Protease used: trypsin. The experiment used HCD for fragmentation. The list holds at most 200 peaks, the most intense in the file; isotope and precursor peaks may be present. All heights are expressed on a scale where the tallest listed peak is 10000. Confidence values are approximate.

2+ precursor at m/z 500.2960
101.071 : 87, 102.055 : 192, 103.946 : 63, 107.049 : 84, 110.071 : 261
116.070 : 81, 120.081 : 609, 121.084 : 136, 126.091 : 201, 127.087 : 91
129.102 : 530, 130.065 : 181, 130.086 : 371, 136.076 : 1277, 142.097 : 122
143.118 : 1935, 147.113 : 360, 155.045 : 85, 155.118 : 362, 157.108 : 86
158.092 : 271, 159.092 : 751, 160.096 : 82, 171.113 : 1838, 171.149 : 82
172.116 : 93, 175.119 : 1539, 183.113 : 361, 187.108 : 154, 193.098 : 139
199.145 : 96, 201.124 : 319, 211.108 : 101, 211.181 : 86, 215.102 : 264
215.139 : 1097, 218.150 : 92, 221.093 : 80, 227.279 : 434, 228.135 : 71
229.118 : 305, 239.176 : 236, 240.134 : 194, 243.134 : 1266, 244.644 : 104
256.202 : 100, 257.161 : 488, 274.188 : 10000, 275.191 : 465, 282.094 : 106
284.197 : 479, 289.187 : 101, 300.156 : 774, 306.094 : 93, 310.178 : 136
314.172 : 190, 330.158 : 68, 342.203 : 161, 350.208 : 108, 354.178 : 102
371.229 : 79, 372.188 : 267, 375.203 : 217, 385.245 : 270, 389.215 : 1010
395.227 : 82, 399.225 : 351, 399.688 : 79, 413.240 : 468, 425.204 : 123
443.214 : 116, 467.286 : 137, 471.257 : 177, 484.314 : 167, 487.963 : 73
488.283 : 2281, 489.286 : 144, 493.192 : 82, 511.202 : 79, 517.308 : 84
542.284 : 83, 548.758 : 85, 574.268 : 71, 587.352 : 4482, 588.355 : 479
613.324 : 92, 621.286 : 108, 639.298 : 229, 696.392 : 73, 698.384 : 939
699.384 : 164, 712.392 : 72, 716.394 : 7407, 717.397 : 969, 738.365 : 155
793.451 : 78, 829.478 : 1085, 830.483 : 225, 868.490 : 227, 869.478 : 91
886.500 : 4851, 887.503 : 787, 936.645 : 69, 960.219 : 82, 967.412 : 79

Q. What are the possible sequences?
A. {"LGIEVVDVR": "confident, 99%"}

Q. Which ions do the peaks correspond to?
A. Imm-E (102.055); a2 (143.118); y1-H2O (157.108); y1-NH3 (158.092); b2 (171.113); internal VV-CO (171.149); b2 isotope (172.116); y1 (175.119); internal VD-CO (187.108); internal VV (199.145); internal EV-CO (201.124); internal EV-H2O (211.108); internal VD (215.102); internal IE-CO (215.139); internal EV (229.118); internal IE (243.134); y4++ (244.644); a3 (256.202); y2-NH3 (257.161); y2 (274.188); y2 isotope (275.191); b3 (284.197); internal GIE (300.156); internal VVD (314.172); internal IEV (342.203); y3-NH3 (372.188); a4 (385.245); y3 (389.215); b4-H2O (395.227); internal GIEV (399.225); b4 (413.240); internal EVVD (443.214); y4-NH3 (471.257); y4 (488.283); y4 isotope (489.286); y5 (587.352); y5 isotope (588.355); y6-H2O (698.384); y6-H2O isotope (699.384); y6 (716.394); y6 isotope (717.397); y7 (829.478); y7 isotope (830.483); y8-H2O (868.490); y8-NH3 (869.478); y8 (886.500); y8 isotope (887.503)

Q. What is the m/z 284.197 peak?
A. The peak at m/z 284.197 is the ion b3, which here means the first 3 residues (LGI), charge 1+.

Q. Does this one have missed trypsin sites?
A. Count: 0.

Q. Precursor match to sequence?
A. Calc. m/z 500.2953, error +1.4 ppm.